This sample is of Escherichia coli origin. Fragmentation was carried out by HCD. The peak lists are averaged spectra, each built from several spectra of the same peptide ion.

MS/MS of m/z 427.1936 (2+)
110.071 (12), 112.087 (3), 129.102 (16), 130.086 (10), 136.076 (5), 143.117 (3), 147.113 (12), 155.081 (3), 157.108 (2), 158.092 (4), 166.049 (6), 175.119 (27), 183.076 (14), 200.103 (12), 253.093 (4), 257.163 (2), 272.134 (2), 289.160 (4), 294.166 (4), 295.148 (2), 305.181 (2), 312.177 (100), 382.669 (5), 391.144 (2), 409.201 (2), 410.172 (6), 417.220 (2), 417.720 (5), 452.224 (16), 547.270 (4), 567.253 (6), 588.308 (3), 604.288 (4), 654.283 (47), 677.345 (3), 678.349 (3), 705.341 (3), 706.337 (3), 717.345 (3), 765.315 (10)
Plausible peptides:
1. AQSDYNR 99%
Mods: none
Monoisotopic mass: 852.3726 Da
Residues whose order the peaks leave open: A1-Q2
Peak labels:
mz,ion
112.087,R-17 immonium
136.076,Y immonium
157.108,y1-18
158.092,y1-17
175.119,y1
183.076,b2-17
200.103,b2
272.134,y2-17
289.160,y2
382.669,y6-18^2+
452.224,y3
567.253,y4
654.283,y5
765.315,y6-17